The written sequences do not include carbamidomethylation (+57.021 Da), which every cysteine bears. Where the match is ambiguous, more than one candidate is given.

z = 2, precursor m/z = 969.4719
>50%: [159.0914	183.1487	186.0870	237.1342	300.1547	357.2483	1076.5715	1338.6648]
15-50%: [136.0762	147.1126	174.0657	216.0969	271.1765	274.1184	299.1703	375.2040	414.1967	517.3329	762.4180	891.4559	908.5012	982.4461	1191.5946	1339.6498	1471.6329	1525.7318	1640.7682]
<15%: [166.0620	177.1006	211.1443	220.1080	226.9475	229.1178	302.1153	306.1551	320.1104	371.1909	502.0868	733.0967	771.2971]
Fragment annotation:
147.1126	y1 +K
357.2483	y3 +PI
762.4180	y7
891.4559	y8 +E
1076.5715	y10 +GK
1191.5946	y11 +D
1338.6648	y12 +F
186.0870	b2 +[+43.0058]-AA
299.1703	b3 +I
414.1967	b4 +D
271.1765	a3
183.1487	internal PI-CO
211.1443	internal PI
229.1178	internal ID
274.1184	internal DW-CO
300.1547	internal AID
302.1153	internal DW
159.0914	imm(W)
Proposed peptide: [+43.0058]-AAIDWFDGKEFSGNPIK
Posterior probability: 99%
Molecular formula: C89H128N22O27; Theoretical neutral mass: 1936.9319 Da; Error: -1.4 ppm; Explained intensity: 65%; From protein: RNA-binding protein FUS (FUS, P35637); Taxon: Homo sapiens; Neutral mass: 1936.929 Da; Order taken from the database: A1-A2, G8-K9, F11-N14, P15-I16

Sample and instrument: Species of origin: Homo sapiens. Enzymatic digestion was performed using trypsin. Ions fragmented via HCD.